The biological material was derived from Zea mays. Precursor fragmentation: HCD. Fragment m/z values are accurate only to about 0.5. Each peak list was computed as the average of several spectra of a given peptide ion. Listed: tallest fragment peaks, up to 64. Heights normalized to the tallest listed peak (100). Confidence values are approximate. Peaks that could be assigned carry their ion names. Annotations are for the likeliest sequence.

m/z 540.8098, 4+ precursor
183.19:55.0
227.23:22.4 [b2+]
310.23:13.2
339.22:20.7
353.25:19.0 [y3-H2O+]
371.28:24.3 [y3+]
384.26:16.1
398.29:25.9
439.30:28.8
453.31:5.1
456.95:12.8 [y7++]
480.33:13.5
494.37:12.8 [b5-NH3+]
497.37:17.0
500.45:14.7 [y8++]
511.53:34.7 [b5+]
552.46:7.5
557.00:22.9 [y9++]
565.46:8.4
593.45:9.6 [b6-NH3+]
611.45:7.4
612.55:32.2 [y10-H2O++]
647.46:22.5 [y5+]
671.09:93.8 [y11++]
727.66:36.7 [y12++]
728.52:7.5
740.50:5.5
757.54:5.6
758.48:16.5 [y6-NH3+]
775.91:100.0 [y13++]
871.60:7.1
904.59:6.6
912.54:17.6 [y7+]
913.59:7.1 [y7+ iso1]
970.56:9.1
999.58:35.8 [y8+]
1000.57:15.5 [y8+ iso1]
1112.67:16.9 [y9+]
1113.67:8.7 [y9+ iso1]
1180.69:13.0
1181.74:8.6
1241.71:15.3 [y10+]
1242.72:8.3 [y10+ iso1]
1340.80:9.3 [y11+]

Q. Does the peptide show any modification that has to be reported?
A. No, nothing to report.

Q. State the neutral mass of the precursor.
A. 2159.210 Da, the result of (m/z minus 1.00728) times 4.

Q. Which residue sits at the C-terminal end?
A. That is lysine (K).

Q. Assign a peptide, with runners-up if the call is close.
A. ILLNGVPLVEISHQYLHSK, probability 99%

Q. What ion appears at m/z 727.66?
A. The ion at m/z 727.66 is y12++, corresponding to the last 12 residues (LVEISHQYLHSK), charge 2+.

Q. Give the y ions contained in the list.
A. y3, y5, y7, y8, y9, y10, y11, y12 and y13.

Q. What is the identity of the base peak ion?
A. m/z 775.91 represents y13++, namely the last 13 residues (PLVEISHQYLHSK), charge 2+.